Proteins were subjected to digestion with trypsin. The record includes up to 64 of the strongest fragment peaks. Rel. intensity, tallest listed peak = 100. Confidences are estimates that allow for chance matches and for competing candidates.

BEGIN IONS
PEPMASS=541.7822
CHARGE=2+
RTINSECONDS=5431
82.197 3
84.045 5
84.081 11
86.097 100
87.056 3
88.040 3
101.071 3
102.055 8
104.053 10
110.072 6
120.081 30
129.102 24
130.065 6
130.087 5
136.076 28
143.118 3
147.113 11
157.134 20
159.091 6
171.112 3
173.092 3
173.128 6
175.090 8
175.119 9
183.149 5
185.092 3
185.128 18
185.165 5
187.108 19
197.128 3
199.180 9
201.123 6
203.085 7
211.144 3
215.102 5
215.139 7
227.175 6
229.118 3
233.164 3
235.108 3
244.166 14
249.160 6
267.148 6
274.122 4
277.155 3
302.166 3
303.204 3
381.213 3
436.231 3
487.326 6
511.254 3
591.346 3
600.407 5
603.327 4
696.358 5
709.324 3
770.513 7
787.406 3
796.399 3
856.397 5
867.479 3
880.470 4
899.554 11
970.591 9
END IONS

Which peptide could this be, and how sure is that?
MAAISDIFSK
Assignment confidence: high, 99%

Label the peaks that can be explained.
86.097: immonium L/I, 120.081: immonium F, 129.102: y1-H2O, 147.113: y1, 84.081: immonium K-NH3, 104.053: immonium M, 175.090: a2, 203.085: b2, 130.087: y1-NH3, 696.358: y6, 274.122: b3, 880.470: y8, 88.040: immonium D, 381.213: y3

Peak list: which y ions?
y1, y3, y6 and y8.